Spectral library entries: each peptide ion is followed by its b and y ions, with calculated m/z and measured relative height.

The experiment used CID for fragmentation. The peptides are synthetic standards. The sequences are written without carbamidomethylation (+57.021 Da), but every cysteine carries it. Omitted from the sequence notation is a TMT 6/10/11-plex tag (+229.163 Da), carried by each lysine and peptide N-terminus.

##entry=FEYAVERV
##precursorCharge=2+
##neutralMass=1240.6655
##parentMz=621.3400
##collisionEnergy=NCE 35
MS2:
251.65 : 50 y4++,
274.19 : 140 y2,
287.17 : 10 y5++,
377.24 : 90 b1,
403.23 : 20 y3,
502.30 : 50 y4,
506.28 : 540 b2,
562.80 : 320 b7++,
573.34 : 1000 y5,
669.34 : 120 b3,
736.40 : 260 y6,
740.38 : 320 b4,
839.45 : 350 b5,
865.44 : 140 y7,
968.49 : 370 b6

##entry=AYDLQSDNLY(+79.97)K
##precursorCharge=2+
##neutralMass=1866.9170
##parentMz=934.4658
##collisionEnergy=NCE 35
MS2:
301.21 : 60 b1,
376.28 : 110 y1,
464.27 : 120 b2,
481.23 : 40 y5++,
579.30 : 1000 b3,
619.31 : 120 y2,
692.38 : 210 b4,
732.39 : 90 y3,
820.44 : 350 b5,
846.43 : 790 y4,
907.47 : 90 b6,
961.46 : 100 y5,
1022.50 : 740 b7,
1048.49 : 310 y6,
1136.54 : 90 b8,
1249.63 : 100 b9,
1289.63 : 570 y8,
1404.66 : 90 y9,
1492.66 : 80 b10,
1567.72 : 90 y10

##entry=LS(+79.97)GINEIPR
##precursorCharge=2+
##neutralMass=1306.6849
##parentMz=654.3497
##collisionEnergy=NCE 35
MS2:
272.17 : 300 y2,
343.25 : 160 b1,
385.26 : 530 y3,
510.25 : 180 b2,
514.30 : 100 y4,
567.27 : 20 b3,
628.34 : 270 y5,
680.36 : 150 b4,
741.43 : 60 y6,
794.40 : 70 b5,
798.45 : 1000 y7,
923.44 : 350 b6,
965.45 : 60 y8,
1036.53 : 380 b7,
1133.58 : 20 b8